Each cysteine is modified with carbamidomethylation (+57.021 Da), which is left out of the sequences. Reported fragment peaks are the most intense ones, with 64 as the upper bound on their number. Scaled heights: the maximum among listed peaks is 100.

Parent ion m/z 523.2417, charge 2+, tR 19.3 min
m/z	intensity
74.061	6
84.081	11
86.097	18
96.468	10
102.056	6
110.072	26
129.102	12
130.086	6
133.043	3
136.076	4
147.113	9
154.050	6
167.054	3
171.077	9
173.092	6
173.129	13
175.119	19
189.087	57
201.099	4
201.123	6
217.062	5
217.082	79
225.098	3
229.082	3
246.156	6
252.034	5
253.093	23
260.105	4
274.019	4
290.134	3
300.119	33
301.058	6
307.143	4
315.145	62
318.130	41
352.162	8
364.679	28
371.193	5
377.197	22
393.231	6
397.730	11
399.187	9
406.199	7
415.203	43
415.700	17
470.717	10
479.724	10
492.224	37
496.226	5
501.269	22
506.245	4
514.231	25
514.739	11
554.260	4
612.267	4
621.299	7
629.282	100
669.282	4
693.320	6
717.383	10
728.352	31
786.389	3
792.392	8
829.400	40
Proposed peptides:
1. SETVHDMAR (prob. 99%)
PTMs: none
Elemental formula: C41H68N14O16S
Explained intensity: 75%
Bond coverage: 8 of 8
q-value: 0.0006
Observed mass: 1044.469 Da
Annotated peaks: 74.061: T immonium; 102.056: E immonium; 110.072: H immonium; 173.129: internal-TV-CO; 175.119: y1; 189.087: a2; 201.123: internal-TV; 217.082: b2; 225.098: internal-HD-CO; 246.156: y2; 253.093: internal-HD; 290.134: a3; 300.119: b3-H2O; 315.145: y5^2; 318.130: b3; 352.162: internal-VHD; 364.679: y6^2; 377.197: y3; 399.187: b4-H2O; 406.199: y7-H2O^2; 415.203: y7^2; 470.717: y8-H2O^2; 479.724: y8^2; 492.224: y4; 514.231: precursor-H2O^2; 554.260: b5; 629.282: y5; 669.282: b6; 728.352: y6; 829.400: y7

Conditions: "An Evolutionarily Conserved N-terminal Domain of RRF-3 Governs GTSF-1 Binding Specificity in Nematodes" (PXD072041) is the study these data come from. Organisms in this study: Caenorhabditis briggsae and Pristionchus pacificus. Sample details: material: whole animals (gravid adults); genotype: wild type; treatment: IgG control (rabbit IgG); time: adult; extract: immunoprecipitation. Proteins were digested with trypsin. Note that the data were acquired on Q Exactive Plus with HCD fragmentation.